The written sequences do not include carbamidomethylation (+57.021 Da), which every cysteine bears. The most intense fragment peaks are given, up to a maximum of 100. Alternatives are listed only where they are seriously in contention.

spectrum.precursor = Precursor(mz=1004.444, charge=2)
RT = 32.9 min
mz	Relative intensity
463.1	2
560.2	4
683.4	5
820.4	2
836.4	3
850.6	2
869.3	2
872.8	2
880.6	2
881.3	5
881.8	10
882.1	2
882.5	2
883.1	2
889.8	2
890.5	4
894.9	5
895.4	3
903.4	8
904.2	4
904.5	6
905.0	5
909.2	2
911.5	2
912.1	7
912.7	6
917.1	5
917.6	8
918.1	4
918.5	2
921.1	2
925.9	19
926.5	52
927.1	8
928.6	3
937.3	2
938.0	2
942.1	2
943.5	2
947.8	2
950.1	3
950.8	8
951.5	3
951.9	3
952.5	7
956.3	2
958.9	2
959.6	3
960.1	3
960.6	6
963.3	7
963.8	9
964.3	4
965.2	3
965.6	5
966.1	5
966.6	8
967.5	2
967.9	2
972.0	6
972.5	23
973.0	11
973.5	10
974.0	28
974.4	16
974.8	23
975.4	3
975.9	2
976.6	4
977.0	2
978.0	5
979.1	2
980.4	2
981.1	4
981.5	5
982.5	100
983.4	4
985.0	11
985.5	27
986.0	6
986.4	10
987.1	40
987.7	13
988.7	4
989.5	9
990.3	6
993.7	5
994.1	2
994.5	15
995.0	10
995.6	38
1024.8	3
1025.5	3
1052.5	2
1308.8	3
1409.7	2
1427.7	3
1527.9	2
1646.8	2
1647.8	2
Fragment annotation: 982.5 -> b9, 881.3 -> y8-17, 560.2 -> b5-18, 995.6 -> parent-18^2+, 983.4 -> b9 iso1
Ranked matches:
  [Acetyl]-M[Oxidation]ADTTGSEMKSGSFMLEK (confidence 0.25)
  [Acetyl]-MADTTGSEM[Oxidation]KSGSFMLEK (confidence 0.20)
  [Acetyl]-MADTTGSEMKSGSFM[Oxidation]LEK (confidence 0.10)

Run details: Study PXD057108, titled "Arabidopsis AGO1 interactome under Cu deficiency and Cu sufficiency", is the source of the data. Derived from Arabidopsis thaliana. The study searches for proteins interacting with ARGONAUTE 1 (AGO1) in Arabidopsis seedlings grown under copper deficiency or copper sufficiency. Twin-Strep-tagged AGO1 complexes from independent transgenic lines were affinity purified and identified by tandem MS, with a TST-GFP line as a control for nonspecific binding. Proteins were proteolysed with trypsin. The measurements used Orbitrap Fusion as the mass spectrometer and CID for fragmentation. Fragment m/z values are accurate only to about 0.5.